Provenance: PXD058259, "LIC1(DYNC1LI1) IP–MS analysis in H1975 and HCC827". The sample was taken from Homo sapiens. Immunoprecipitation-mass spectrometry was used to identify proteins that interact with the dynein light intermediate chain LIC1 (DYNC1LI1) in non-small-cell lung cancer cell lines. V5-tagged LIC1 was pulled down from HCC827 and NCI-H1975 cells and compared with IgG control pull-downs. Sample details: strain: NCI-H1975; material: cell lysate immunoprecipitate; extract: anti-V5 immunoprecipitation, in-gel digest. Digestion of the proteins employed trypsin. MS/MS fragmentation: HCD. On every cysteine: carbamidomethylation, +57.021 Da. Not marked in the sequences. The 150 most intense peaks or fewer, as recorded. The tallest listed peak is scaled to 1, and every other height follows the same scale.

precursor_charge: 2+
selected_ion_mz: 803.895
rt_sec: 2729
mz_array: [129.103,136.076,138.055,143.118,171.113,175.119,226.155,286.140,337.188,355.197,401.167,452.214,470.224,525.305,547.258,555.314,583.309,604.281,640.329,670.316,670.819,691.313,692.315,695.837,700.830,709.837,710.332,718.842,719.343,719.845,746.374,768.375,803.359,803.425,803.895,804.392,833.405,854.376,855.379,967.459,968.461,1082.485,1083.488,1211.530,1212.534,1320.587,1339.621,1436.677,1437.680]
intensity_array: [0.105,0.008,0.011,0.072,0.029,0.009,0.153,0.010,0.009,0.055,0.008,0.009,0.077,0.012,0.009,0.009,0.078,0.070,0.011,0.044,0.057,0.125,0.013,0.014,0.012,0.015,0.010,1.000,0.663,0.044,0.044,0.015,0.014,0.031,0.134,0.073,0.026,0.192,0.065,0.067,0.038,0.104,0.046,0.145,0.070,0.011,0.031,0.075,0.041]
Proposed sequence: AVPKEDIYSGGGGGGSR
P(correct): 0.99
Formula: C67H107N21O25
Explained intensity: 93%
Bond coverage: 11 of 16
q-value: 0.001
Protein match: Heterogeneous nuclear ribonucleoprotein A0 (HNRNPA0, Q13151)
Residues: 173-189
Species: Homo sapiens
Neutral mass: 1605.775 Da
Residues whose order the peaks leave open: G11-S16
Marked peaks: 136.076 (Imm-Y); 143.118 (a2); 171.113 (b2); 175.119 (y1); 226.155 (PK internal); 337.188 (PKE-H2O internal); 355.197 (PKE internal); 470.224 (PKED internal); 525.305 (b5); 547.258 (y7); 583.309 (PKEDI internal); 604.281 (y8); 640.329 (b6); 670.316 (y14^2+); 670.819 (y14^2+ iso1); 691.313 (y9); 692.315 (y9 iso1); 709.837 (y15-H2O^2+); 710.332 (y15-H2O^2+ iso1); 718.842 (y15^2+); 719.343 (y15^2+ iso1); 719.845 (y15^2+ iso2); 746.374 (PKEDIY internal); 768.375 (y16^2+); 803.895 (parent^2+); 804.392 (parent^2+ iso1); 854.376 (y10); 855.379 (y10 iso1); 967.459 (y11); 968.461 (y11 iso1); 1082.485 (y12); 1083.488 (y12 iso1); 1211.530 (y13); 1212.534 (y13 iso1); 1339.621 (y14); 1436.677 (y15); 1437.680 (y15 iso1)